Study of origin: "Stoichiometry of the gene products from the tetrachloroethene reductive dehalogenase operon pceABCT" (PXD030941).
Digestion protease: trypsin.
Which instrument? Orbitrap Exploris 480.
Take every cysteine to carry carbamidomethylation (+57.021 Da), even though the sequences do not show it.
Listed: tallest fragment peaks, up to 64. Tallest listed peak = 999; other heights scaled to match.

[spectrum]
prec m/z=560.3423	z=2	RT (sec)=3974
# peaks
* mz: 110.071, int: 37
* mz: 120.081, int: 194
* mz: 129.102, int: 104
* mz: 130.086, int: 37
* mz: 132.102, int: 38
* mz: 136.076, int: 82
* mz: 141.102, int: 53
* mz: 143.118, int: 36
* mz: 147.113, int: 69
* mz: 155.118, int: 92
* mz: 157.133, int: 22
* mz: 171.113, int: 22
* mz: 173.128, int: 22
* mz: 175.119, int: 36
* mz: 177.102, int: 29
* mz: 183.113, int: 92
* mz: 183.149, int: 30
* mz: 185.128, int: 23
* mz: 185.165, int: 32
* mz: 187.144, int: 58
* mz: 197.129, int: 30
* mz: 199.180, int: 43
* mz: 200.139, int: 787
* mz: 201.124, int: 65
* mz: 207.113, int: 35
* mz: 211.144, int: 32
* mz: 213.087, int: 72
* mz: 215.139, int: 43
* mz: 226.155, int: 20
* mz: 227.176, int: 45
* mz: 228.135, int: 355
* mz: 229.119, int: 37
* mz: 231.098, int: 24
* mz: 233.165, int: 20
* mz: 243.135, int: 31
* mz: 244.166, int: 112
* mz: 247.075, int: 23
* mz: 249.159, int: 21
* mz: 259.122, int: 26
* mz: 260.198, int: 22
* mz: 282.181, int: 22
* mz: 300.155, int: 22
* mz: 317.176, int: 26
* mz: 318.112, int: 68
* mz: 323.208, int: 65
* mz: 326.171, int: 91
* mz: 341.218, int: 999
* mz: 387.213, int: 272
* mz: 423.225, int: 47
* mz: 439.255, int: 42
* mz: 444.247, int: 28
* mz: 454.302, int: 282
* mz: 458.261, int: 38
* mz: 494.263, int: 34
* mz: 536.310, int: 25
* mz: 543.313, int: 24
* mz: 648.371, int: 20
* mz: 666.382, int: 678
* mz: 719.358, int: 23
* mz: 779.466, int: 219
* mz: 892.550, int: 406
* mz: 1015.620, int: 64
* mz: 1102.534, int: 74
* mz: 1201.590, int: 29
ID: NILIPDLPPK, firm
Intensity explained: 71%
Bonds covered: 7 of 9
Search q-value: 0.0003
Order not fixed by the main ion series: N1-I2, P5-D6
Marked peaks: y1-H2O+ = 129.102, y1-NH3+ = 130.086, y1+ = 147.113, internal-IP-CO = 183.149, internal-IL-CO = 199.180, a2+ = 200.139, internal-DL-CO = 201.124, internal-IP = 211.144, internal-PD = 213.087, y2-H2O+ = 226.155, internal-IL = 227.176, b2+ = 228.135, internal-DL = 229.119, y2+ = 244.166, b3-H2O+ = 323.208, internal-IPD = 326.171, b3+ = 341.218, internal-PDLP = 423.225, internal-LIPD = 439.255, b4+ = 454.302, b6-H2O+ = 648.371, b6+ = 666.382, b7+ = 779.466, y8+ = 892.550